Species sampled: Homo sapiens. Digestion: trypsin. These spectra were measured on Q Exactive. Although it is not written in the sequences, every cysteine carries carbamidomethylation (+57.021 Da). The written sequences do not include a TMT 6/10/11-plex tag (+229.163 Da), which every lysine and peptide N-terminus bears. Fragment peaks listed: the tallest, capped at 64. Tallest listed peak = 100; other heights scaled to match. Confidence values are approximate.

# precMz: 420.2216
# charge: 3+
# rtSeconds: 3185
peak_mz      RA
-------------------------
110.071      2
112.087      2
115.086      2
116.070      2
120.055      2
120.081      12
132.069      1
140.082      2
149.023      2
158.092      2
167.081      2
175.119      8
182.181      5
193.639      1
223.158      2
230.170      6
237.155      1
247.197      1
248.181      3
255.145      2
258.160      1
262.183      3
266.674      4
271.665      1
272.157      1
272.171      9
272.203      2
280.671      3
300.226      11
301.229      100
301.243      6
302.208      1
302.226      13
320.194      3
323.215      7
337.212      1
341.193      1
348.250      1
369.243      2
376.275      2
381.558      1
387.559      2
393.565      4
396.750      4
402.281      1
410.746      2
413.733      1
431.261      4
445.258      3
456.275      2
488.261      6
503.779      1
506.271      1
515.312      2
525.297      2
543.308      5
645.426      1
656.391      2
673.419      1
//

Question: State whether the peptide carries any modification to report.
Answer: Modified: yes (phosphorylation on S6).

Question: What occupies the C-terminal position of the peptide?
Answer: It is arginine (R).

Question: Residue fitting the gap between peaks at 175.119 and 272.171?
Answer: The gap amounts to 97.052; the matching residue is proline (P) at residue mass 97.053.

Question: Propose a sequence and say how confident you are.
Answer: RSSLFS[+79.9663]PR
Assignment confidence: near certain
Alternative assignments: -

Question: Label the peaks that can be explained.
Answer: y1 (175.119) | y2 (272.171) | b1 2+ (193.639) | b2 2+ (237.155) | b3 2+ (280.671) | b4 (673.419) | b4 2+ (337.212) | b5 2+ (410.746) | y1-NH3 (158.092) | y2-NH3 (255.145) | y3-H3PO4 (341.193) | y4-H3PO4 (488.261) | b2-NH3 (456.275) | b3-NH3 (543.308) | b3-H2O 2+ (271.665) | b3-NH3 2+ (272.157) | b4-NH3 (656.391) | b6-H3PO4 2+ (445.258) | a4 (645.426) | p-H3PO4 3+ (387.559) | immonium R-NH3 (112.087) | immonium F (120.081) | cleaved tag (230.170)

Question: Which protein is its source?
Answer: [F-actin]-monooxygenase MICAL3 (MICAL3, Q7RTP6), residues 1699 to 1706.

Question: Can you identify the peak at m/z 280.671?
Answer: mz=280.671; ion=b3 2+; description=the first 3 residues (RSS), charge 2+